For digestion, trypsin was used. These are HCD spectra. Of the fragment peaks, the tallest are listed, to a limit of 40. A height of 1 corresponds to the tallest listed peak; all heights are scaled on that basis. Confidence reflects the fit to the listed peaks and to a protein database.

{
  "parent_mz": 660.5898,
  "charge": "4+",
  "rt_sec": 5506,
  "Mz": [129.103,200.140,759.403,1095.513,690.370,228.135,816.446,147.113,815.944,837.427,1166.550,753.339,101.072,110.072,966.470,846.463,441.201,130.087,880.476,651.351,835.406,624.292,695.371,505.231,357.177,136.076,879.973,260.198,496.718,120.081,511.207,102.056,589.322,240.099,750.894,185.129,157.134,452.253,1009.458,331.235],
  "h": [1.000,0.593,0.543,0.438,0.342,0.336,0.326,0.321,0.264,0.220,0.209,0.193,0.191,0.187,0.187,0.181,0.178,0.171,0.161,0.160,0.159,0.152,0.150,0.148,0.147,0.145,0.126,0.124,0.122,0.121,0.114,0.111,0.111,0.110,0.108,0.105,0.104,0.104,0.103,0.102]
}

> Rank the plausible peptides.
MQHNLEQQIQARNTTGVTEEALK - 99%

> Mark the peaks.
{"immonium Q": 101.072, "immonium E": 102.056, "immonium H": 110.072, "y(1)-18": 129.103, "y(1)-17": 130.087, "y(1)": 147.113, "int. AL-28": 157.134, "int. AL": 185.129, "int. NL-28": 200.140, "int. NL": 228.135, "y(2)": 260.198, "y(3)": 331.235, "int. NLE": 357.177, "b(7)^2+": 441.201, "b(8)-17^2+": 496.718, "b(8)^2+": 505.231, "b(4)": 511.207, "y(5)": 589.322, "b(5)": 624.292, "y(6)": 690.370, "y(13)^2+": 695.371, "y(14)-17^2+": 750.894, "b(6)": 753.339, "y(14)^2+": 759.403, "y(15)^2+": 815.944, "y(15)^2+ M+1": 816.446, "y(8)": 846.463, "y(16)^2+": 879.973, "y(16)^2+ M+1": 880.476, "b(8)": 1009.458}